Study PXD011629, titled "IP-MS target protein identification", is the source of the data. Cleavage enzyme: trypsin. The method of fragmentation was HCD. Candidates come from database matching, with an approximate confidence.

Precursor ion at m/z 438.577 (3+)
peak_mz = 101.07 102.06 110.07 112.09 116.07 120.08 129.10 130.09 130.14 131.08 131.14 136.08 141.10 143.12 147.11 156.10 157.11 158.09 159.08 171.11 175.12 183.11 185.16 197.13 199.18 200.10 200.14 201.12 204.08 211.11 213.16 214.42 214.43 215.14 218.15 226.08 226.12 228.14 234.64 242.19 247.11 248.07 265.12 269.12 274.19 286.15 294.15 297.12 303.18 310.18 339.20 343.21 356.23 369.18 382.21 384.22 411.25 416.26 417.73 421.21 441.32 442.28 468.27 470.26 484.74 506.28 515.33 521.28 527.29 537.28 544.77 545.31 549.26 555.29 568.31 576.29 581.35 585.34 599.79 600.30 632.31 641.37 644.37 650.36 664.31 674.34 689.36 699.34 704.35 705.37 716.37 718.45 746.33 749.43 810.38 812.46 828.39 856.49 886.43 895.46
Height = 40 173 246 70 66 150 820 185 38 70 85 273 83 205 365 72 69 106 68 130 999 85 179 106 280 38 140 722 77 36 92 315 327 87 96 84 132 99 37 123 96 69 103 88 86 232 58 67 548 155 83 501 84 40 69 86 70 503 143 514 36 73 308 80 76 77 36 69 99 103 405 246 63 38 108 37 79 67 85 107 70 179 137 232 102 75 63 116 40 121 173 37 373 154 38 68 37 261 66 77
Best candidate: LKNLEGNELQR [near certain, 99%]
PTMs: none
Monoisotopic mass: 1312.7099 Da
Intensity explained: 24%
Protein match: Alpha-(1,6)-fucosyltransferase (FUT8, Q9BYC5)
Residues whose order the peaks leave open: L1-K2, L4-E5, G6-N7
Peak labels:
- 175.12: y1 +R
- 303.18: y2 +Q
- 416.26: y3 +L
- 545.31: y4 +E
- 716.37: y6 +GN
- 242.19: b2 +LK
- 356.23: b3 +N
- 506.28: b9²⁺
- 157.11: y1-H2O
- 158.09: y1-NH3
- 286.15: y2-NH3
- 527.29: y4-H2O
- 699.34: y6-NH3
- 828.39: y7-NH3
- 339.20: b3-NH3
- 101.07: Imm-Q
- 102.06: Imm-E
- 112.09: Imm-R-NH3